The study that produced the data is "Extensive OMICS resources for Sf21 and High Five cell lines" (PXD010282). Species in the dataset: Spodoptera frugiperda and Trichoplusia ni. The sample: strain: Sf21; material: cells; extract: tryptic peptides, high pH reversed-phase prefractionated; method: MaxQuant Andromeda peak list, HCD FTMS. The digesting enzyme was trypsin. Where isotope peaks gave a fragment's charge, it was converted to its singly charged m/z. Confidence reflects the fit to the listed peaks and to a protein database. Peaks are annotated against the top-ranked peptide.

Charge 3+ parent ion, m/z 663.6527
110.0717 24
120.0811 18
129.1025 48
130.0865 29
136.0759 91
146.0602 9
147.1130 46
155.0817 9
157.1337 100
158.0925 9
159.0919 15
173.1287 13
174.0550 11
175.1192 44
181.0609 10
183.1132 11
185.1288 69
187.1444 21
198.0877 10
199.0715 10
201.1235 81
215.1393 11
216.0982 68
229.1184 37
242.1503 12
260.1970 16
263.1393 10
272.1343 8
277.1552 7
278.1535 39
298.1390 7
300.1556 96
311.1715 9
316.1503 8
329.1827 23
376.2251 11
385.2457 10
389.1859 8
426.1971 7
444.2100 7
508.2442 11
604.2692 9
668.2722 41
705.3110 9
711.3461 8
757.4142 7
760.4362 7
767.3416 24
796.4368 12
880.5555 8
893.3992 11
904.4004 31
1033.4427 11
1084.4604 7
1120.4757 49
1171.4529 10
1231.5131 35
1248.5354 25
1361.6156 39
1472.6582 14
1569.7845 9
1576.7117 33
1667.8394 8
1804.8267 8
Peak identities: Imm-H at 110.0717; y1-H2O+ at 129.1025; y1-NH3+ at 130.0865; y1+ at 147.1130; a2+ at 157.1337; internal-IS-CO at 173.1287; internal-IS-H2O at 183.1132; b2+ at 185.1288; internal-SQ-H2O at 198.0877; internal-IS at 201.1235; internal-SQ at 216.0982; internal-DI at 229.1184; internal-QL at 242.1503; y2+ at 278.1535; internal-DIS-H2O at 298.1390; b3+ at 300.1556; internal-ISQ-H2O at 311.1715; internal-DIS at 316.1503; internal-ISQ at 329.1827; y3-H2O+ at 389.1859; internal-DISQ at 444.2100; y4+ at 508.2442; y5+ at 668.2722; y6+ at 767.3416; y7+ at 904.4004; y8+ at 1033.4427; y9+ at 1120.4757; y10-NH3+ at 1231.5131; y10+ at 1248.5354; y11+ at 1361.6156; y12-NH3+ at 1472.6582; y13+ at 1576.7117; y15+ at 1804.8267
What it could be: {"LADISQLQSEHVC[Carbamidomethyl]TEMK": "near certain, 99%"}
PTMs: carbamidomethylation on C13; Calculated monoisotopic mass: 1987.9343 Da; Error: +1.0 ppm; Matched intensity: 71%; Bond coverage: 13 of 16; Precursor neutral mass: 1987.936 Da; Order not shown by the fragments: L1-A2, S5-Q6, T14-E15